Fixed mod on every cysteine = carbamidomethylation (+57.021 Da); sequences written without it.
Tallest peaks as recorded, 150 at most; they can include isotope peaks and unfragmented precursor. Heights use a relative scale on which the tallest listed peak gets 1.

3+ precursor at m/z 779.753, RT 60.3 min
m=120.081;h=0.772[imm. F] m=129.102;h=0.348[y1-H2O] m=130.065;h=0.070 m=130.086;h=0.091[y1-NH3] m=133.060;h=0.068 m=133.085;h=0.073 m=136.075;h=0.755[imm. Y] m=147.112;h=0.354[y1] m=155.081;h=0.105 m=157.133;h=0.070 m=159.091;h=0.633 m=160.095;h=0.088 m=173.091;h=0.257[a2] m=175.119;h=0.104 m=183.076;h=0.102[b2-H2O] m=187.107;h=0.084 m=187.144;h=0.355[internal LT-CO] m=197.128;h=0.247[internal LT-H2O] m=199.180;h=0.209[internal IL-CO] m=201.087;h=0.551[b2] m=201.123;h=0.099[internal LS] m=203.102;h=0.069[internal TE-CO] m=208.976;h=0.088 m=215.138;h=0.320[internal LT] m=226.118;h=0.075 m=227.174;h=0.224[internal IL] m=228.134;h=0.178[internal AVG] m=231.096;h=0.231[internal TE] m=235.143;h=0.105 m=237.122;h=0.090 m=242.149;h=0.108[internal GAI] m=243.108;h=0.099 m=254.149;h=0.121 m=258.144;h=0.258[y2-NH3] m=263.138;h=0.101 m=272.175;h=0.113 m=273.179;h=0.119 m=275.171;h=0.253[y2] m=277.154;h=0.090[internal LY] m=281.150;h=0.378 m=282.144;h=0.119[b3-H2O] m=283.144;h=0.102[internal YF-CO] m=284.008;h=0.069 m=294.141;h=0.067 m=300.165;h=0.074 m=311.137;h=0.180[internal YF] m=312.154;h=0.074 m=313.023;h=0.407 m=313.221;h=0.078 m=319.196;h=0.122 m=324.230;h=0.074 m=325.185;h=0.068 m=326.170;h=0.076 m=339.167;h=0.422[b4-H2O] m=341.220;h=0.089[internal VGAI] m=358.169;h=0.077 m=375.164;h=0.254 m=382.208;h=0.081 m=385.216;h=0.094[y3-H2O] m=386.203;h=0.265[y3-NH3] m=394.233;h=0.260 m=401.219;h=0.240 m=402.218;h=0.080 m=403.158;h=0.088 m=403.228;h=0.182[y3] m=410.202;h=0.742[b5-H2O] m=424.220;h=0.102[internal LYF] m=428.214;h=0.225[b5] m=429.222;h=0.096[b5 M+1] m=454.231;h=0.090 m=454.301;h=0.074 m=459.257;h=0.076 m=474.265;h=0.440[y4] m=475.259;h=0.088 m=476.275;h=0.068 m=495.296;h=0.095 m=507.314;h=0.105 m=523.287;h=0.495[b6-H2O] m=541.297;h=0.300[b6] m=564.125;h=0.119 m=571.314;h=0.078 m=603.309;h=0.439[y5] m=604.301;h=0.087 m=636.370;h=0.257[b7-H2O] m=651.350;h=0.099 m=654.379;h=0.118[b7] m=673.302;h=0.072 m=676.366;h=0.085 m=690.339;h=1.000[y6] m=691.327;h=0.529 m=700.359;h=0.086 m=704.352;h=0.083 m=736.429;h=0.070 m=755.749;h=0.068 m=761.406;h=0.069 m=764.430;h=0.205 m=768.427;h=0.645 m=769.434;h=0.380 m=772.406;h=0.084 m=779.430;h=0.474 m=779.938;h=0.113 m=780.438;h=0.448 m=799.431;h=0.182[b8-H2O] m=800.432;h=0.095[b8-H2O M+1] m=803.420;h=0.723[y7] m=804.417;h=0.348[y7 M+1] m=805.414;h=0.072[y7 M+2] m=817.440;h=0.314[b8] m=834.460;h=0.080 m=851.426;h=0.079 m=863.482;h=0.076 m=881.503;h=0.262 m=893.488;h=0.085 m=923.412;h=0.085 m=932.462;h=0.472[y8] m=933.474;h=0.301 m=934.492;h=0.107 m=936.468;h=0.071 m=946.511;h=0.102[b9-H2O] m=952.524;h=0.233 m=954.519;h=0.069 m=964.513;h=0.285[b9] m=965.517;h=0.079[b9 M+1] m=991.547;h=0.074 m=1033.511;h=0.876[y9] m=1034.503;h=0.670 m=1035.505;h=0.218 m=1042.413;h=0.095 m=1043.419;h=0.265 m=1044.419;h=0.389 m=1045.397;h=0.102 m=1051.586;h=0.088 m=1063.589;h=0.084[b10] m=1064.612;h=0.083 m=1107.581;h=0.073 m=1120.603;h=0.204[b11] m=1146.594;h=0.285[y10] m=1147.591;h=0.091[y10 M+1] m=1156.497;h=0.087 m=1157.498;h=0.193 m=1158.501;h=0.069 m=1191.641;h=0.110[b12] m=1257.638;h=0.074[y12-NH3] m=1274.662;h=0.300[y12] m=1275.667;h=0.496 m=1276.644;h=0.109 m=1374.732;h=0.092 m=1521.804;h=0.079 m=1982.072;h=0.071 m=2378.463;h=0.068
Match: EAVGAILYFVGALTELSEAQQK
Confidence in the match: highly likely, 90%
Runners-up: none in contention
Mods: none
Chemical formula: C106H169N25O34
Explained intensity: 54%
Backbone bonds with an ion: 18 of 21
Taxon: Homo sapiens
Precursor neutral mass: 2336.237 Da

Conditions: The biological source of the sample is Homo sapiens. Protease: trypsin. Precursors were fragmented using HCD.